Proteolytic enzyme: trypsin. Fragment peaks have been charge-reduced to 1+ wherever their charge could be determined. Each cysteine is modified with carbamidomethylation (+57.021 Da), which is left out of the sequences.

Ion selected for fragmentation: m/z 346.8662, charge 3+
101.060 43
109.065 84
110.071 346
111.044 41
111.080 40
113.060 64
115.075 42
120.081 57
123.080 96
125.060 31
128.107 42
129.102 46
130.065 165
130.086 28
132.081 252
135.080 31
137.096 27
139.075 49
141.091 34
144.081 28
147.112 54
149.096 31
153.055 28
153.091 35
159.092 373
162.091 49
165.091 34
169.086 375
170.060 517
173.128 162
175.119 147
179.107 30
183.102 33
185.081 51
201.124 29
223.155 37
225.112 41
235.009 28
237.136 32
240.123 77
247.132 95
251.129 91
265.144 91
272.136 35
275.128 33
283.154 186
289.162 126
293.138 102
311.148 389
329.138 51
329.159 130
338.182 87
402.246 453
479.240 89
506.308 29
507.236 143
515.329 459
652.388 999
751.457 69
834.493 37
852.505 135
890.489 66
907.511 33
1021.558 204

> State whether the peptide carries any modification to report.
Negative.

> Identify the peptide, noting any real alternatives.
{"WTVHILNR": 0.99}

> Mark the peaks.
652.388 → y5
515.329 → y4
402.246 → y3
159.092 → immonium W
110.071 → immonium H
173.128 → internal-TV-CO
175.119 → y1
852.505 → y7
289.162 → y2
338.182 → internal-TVH
751.457 → y6
834.493 → y7-H2O
272.136 → y2-NH3
237.136 → internal-VH
201.124 → internal-TV

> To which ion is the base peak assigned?
m/z 652.388: y5, the last 5 residues (HILNR), charge 1+.

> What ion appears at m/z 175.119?
The peak at m/z 175.119 is y1: the last residue (R), charge 1+.

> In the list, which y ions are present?
y1, y2, y3, y4, y5, y6 and y7.